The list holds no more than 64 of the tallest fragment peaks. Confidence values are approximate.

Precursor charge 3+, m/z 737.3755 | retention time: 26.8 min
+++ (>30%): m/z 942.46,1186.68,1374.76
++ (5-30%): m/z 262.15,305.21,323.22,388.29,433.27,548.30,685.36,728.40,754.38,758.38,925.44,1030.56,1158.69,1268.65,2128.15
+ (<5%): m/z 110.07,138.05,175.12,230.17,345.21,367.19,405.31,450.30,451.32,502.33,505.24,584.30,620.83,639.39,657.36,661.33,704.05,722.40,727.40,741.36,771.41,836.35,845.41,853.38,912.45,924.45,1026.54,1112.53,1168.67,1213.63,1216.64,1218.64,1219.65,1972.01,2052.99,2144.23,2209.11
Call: [TMTpro]-QDHC[Trioxidation]K[TMTpro]PSPGVNESR 90%
PTMs: a TMTpro tag on the N-terminus, trioxidation on C4 and a TMTpro tag on K5 | Molecular formula: C78[13C]14H150N24[15N]4O32S | Mass error: +0.2 ppm | Explained intensity: 59% | Cleavages seen: 11 of 13 | From protein: N-terminal EF-hand calcium-binding protein 2 (Necab2, F1LQY6) | Position in protein: 203-216 | Precursor neutral mass: 2209.105 Da | Residues whose order the peaks leave open: G9-V10, N11-E12
Matched peaks:
- y1, 175.12
- y2, 262.15
- y4, 505.24
- y6, 661.33
- y7, 758.38
- y8, 845.41
- y9, 942.46
- y10, 1374.76
- b1, 433.27
- b2, 548.30
- b3, 685.36
- b4, 836.35
- b5, 1268.65
- y7-NH3, 741.36
- y9-H2O, 924.45
- y9-NH3, 925.44
- y11-H2O++, 754.38
- a3, 657.36
- int C[Trioxidation]K[TMTpro], 584.30
- Imm-H, 110.07
- whole tag, 305.21

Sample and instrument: Sample species: Rattus norvegicus. Cleavage enzyme: trypsin. Data acquired on Q Exactive HF.